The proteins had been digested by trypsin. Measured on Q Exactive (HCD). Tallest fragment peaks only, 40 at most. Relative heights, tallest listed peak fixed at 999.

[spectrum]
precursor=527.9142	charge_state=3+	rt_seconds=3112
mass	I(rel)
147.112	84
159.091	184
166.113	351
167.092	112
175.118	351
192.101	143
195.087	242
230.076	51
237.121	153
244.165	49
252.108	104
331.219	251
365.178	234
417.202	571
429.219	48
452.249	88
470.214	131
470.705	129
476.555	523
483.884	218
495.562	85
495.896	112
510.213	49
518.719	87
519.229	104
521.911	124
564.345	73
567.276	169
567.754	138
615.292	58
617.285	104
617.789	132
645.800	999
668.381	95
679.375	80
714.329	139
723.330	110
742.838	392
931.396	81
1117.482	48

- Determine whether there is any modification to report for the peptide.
  No, there is none to report.

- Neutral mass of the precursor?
  1580.721 Da, where the mass equals 3 times (m/z − 1.00728).

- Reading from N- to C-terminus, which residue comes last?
  R, that is, arginine.

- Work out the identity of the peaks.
  y10(2+) = 645.800, y6(2+) = 417.202, y11(3+) = 476.555, y12(2+) = 742.838, y1 = 175.118, y2(2+) = 166.113, y2 = 331.219, internal GH = 195.087, Imm-W = 159.091, y11(2+) = 714.329, y8(2+) = 567.754, y9(2+)+i = 617.789, precursor-18(3+) = 521.911, internal GH-28 = 167.092, y12(3+)+i = 495.896, y9(2+) = 617.285, internal GHG = 252.108, y12(3+) = 495.562, y7-17 = 931.396, y4-17 = 615.292, y8-17 = 1117.482, y3-17 = 429.219

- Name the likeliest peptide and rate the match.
  PGHGVWDSNWDRR
Conf.: 99%